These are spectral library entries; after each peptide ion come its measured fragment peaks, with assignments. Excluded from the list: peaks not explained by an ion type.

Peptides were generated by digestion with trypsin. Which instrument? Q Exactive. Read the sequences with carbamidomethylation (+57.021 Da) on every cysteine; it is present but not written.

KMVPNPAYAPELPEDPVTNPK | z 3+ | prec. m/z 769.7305
102.056 6 imm E
129.103 20 y1-H2O
130.087 5 y1-NH3
136.076 44 imm Y
141.102 6 internal PA-CO
147.113 9 y1
169.098 13 internal PA
169.134 11 internal VP-CO
197.128 13 internal VP
199.108 32 internal PE-CO
207.113 7 internal AY-CO
212.104 23 internal PN
213.087 4 internal DP
227.103 75 internal PE
235.108 8 internal AY
244.166 28 y2
298.141 7 internal APE
332.160 10 internal PAY
340.188 15 internal PEL
342.131 35 internal PED
358.209 14 y3
380.193 11 internal PNPA
403.200 10 internal PAYA
412.222 12 internal PVTN
459.258 18 y4
538.250 5 internal PEDPV
543.258 7 internal PNPAY
570.311 26 b5
614.293 12 internal PNPAYA
655.381 73 y6
667.359 12 b6
738.401 22 b7
899.443 13 y8
901.462 12 b8
972.499 29 b9
979.473 12 y9-NH3
996.500 100 y9
1198.583 23 b11
Probability: 99%

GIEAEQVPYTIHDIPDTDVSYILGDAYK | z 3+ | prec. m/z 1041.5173
101.070 10 imm Q
102.056 22 imm E
110.072 14 imm H
129.103 15 y1-H2O
130.087 9 y1-NH3
136.076 29 imm Y
143.118 100 a2
147.113 17 y1
169.134 5 internal VP-CO
171.113 59 b2
173.092 9 internal EA-CO
183.077 13 internal EA-H2O
187.072 7 internal DA
197.128 6 internal VP
201.088 18 internal EA
213.088 5 internal PD
233.129 9 internal PY-CO
240.098 12 internal EQ-H2O
244.093 8 internal GDA
253.094 22 internal HD
258.109 19 internal EQ
261.124 9 internal PY
286.141 6 internal LGD
300.156 37 b3
310.177 14 y2
329.148 21 internal AEQ
344.162 24 internal PYT-H2O
362.172 25 internal PYT
366.179 22 internal IHD
371.191 12 b4
381.215 22 y3
429.161 16 internal PDTD
458.189 7 internal EAEQ
467.226 9 internal TIHD
475.253 6 internal PYTI
500.237 12 b5
528.230 8 internal PDTDV
553.263 29 y5
612.312 11 internal PYTIH
666.349 32 y6
709.342 8 b7-H2O
710.333 6 b7-NH3
727.346 55 b13(2+)
779.428 11 y7
826.419 6 y15-H2O(2+)
942.489 5 y8
1029.532 14 y9
1344.663 7 y12
1556.762 26 y14
2396.162 16 y21
Probability: 99%

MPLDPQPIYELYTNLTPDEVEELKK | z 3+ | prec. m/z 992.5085
101.071 14 imm Q
102.056 11 imm E
104.053 6 imm M
129.103 40 y1-H2O
130.086 7 y1-NH3
136.076 100 imm Y
147.113 17 y1
183.150 22 internal PL-CO
201.106 5 a2
211.145 11 internal PL
213.088 15 internal DP
216.099 13 internal TN
226.119 27 internal PQ
275.209 8 y2
293.113 19 internal YE
314.135 5 internal TPD
326.171 42 internal PLD
342.130 28 internal PDE
342.184 9 b3
374.207 5 internal PIY
388.291 6 y3
441.198 13 internal PDEV
457.213 32 b4
503.252 27 internal PIYE
517.332 6 y4
616.337 8 internal PIYEL
646.381 5 y5
682.324 39 b6
699.283 22 internal PDEVEE
728.361 7 internal PQPIYE
745.438 9 y6
874.484 10 y7
892.455 35 b8
1055.521 9 b9
1086.565 64 y9
1184.575 36 b10
1187.605 27 y10
1297.638 25 b11
Probability: 90%
Competing matches: PMLDPQPIYELYTNLTPDEVEELKK [10%]